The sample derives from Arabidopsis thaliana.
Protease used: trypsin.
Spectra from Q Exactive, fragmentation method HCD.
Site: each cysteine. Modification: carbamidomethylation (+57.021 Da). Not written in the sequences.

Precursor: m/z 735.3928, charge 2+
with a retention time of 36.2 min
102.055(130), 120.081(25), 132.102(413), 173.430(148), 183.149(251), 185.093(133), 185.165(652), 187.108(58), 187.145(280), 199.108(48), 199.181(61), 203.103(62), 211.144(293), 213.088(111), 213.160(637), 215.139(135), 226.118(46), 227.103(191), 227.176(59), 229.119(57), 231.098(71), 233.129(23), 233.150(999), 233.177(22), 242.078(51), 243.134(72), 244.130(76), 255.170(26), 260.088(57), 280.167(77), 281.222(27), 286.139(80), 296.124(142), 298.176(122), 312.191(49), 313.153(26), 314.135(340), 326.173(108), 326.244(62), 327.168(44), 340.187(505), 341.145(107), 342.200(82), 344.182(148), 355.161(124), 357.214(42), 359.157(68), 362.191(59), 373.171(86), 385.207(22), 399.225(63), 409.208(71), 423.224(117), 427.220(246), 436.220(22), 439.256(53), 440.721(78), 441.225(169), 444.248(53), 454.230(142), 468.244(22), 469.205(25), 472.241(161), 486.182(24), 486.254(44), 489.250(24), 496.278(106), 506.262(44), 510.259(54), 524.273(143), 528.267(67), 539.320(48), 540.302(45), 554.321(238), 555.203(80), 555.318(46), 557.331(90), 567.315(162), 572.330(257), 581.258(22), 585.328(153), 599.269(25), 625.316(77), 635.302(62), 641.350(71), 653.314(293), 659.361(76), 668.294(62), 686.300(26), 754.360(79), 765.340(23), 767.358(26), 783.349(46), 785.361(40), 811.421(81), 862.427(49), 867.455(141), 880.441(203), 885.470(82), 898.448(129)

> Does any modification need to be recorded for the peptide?
No.

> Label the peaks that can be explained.
102.055 = imm. E, 132.102 = y1, 185.165 = a2, 213.160 = b2, 215.139 = y2-H2O, 233.150 = y2, 242.078 = int. DGS-H2O, 260.088 = int. DGS, 280.167 = int. SPL-H2O, 286.139 = int. LDG, 296.124 = int. SPE-H2O, 298.176 = int. SPL, 314.135 = int. SPE, 326.244 = b3, 340.187 = int. PLE, 342.200 = int. LLD, 344.182 = y3-H2O, 362.191 = y3, 373.171 = int. LDGS, 399.225 = int. LLDG, 427.220 = int. ESPL, 524.273 = int. PESPL, 554.321 = y5-H2O, 557.331 = a6, 567.315 = b6-H2O, 572.330 = y5, 585.328 = b6, 641.350 = y6-H2O, 653.314 = int. PESPLE, 659.361 = y6, 811.421 = b8, 867.455 = y8-H2O, 880.441 = b9-H2O, 898.448 = b9

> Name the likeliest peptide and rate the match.
VLLDGSPESPLETI 0.99

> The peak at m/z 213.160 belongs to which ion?
m/z 213.160 is b2: the first 2 residues (VL), charge 1+.

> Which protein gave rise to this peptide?
D-3-phosphoglycerate dehydrogenase 1, chloroplastic (PGDH1, O49485), residues 468 to 481 (shared; other genes: 1).

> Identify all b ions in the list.
b2, b3, b6, b8 and b9.

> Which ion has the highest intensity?
Ion: y2. m/z: 233.150. Corresponds to the last 2 residues (TI), charge 1+.